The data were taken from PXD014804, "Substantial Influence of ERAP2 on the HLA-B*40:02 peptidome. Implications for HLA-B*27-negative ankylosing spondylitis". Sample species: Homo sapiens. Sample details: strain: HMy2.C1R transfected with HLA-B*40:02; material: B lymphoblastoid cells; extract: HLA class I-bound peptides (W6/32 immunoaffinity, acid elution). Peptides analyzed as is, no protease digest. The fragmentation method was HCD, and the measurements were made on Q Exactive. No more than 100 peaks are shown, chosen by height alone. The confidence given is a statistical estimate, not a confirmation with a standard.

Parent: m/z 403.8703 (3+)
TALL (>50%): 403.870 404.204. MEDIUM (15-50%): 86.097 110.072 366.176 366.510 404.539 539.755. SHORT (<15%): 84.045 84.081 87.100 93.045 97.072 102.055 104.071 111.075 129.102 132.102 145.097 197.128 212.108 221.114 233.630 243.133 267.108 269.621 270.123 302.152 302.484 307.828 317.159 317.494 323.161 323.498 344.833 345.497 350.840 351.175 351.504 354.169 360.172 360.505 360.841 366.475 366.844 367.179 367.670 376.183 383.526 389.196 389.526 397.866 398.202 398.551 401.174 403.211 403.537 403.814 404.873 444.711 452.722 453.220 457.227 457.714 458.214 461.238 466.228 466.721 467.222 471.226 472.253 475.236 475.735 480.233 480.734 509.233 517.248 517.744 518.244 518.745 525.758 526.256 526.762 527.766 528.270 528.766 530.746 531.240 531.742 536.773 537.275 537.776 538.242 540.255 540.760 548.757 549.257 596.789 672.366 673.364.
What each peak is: 132.102 y1, 672.366 y6, 472.253 y8++, 536.773 y9++, 267.108 b2, 212.108 b3++, 538.242 b4, 269.621 b4++, 376.183 b6++, 475.236 b8++, 539.755 b9++, 243.133 y2-H2O, 527.766 y9-H2O++, 367.670 b6-NH3++, 466.228 b8-H2O++, 466.721 b8-NH3++, 530.746 b9-H2O++, 531.240 b9-NH3++, 397.866 precursor-H2O+++, 403.870 precursor+++, 84.045 imm(E-H2O), 86.097 imm(L/I), 102.055 imm(E), 110.072 imm(H), 87.100 imm(L/I) isotope, 111.075 imm(H) isotope, 270.123 b4++ isotope, 398.202 precursor-H2O+++ isotope, 404.204 precursor+++ isotope, 404.539 precursor+++ 2nd isotope, 404.873 precursor+++ 3rd isotope, 467.222 b8-NH3++ isotope, 475.735 b8++ isotope, 528.270 y9-H2O++ isotope, 531.742 b9-NH3++ isotope, 537.275 y9++ isotope, 537.776 y9++ 2nd isotope, 540.255 b9++ isotope, 540.760 b9++ 2nd isotope, 673.364 y6 isotope
Sequences that fit:
1) HERDGRPTEL (99%)
Chemical formula: C49H80N18O18
Explained intensity: 67%
Stretches of unproven order: G5-R6, P7-T8